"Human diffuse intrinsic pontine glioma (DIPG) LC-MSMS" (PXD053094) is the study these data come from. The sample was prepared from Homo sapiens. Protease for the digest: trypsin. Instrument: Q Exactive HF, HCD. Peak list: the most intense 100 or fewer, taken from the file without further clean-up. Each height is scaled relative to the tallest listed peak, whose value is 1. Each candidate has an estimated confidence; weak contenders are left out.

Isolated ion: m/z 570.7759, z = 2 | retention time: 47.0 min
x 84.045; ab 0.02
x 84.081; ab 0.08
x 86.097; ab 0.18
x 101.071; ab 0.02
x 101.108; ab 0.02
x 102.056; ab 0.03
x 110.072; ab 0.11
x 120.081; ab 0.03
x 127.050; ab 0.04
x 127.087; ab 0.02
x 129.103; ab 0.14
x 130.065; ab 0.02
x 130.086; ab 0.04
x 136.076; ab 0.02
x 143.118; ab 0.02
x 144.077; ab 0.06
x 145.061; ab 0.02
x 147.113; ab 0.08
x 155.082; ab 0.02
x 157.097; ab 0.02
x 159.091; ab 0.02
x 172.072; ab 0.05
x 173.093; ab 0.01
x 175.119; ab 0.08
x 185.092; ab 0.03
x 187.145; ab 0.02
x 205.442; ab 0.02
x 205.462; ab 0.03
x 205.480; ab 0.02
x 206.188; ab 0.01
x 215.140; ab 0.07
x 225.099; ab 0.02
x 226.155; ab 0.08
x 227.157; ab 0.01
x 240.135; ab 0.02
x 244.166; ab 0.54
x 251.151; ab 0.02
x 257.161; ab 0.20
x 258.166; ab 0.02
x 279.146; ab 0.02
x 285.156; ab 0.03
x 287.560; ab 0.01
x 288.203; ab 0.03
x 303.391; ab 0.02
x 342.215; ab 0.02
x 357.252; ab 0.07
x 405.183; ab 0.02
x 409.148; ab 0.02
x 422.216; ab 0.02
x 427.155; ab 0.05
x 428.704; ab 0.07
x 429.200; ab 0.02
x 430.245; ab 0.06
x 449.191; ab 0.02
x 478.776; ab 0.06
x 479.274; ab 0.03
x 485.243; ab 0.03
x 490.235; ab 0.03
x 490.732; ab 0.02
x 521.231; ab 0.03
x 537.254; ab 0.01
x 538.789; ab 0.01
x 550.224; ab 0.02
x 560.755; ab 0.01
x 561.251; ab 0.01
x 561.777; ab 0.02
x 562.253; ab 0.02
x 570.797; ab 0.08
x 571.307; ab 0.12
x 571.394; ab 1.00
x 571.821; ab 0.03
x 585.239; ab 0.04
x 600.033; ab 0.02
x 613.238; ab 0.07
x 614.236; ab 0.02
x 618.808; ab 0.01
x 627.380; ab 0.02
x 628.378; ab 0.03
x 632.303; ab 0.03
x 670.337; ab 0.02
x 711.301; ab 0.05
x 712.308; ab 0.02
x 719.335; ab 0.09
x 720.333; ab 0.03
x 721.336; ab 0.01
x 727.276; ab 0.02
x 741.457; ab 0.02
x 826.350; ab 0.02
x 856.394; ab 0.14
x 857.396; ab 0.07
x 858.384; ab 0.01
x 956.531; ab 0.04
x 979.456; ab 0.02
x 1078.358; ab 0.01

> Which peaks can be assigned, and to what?
147.113: y1 +K
244.166: y2 +P
430.245: y3 +W
632.303: y5 +SD
719.335: y6 +S
856.394: y7 +H
428.704: y7^2
485.243: y8^2 +I
172.072: b1 +(+57.02)-N
285.156: b2 +I
422.216: b3 +H
711.301: b6 +SSD
449.191: b7^2 +W
129.103: y1-H2O
130.086: y1-NH3
226.155: y2-H2O
144.077: a1
257.161: a2
561.777: p-H2O^2
225.099: internal HS
251.151: internal IH
427.155: internal HSSD
84.081: K-NH3 immonium
86.097: L/I immonium
101.108: K immonium
110.072: H immonium
159.091: W immonium
227.157: y2-H2O 13C
258.166: a2 13C
712.308: b6 13C
720.333: y6 13C
721.336: y6 13C2
857.396: y7 13C

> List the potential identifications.
(+57.02)-NIHSSDWPK
Posterior probability: 90%

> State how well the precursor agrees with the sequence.
The theoretical m/z is 570.7753, which gives an error of +1.1 ppm.